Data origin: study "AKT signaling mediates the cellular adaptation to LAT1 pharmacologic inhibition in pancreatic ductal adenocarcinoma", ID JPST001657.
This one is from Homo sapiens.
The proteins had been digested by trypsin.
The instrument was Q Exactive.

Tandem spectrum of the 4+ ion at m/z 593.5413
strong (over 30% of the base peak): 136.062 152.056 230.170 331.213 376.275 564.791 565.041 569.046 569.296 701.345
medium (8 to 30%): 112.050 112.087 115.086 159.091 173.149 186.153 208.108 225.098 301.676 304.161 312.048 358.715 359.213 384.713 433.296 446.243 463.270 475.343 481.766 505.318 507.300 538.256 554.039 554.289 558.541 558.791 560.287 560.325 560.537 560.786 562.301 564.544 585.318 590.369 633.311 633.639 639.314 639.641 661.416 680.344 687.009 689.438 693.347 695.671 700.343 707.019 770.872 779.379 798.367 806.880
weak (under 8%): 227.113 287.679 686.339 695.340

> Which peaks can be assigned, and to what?
112.087  imm R-NH3
159.091  imm W
230.170  cleaved tag
301.676  b3²⁺
331.213  y3²⁺
359.213  b1
376.275  y1
384.713  b5-H3PO4²⁺
446.243  b2
481.766  y5²⁺
505.318  y2
569.046  precursor-H3PO4⁴⁺
569.296  precursor-H3PO4⁴⁺ isotope
585.318  b3-NH3
661.416  y3
680.344  y8-NH3²⁺
806.880  b11-H3PO4²⁺

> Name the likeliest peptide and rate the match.
[TMT6plex]-ESRPS[Phospho]EEREWDREK[TMT6plex] - 99%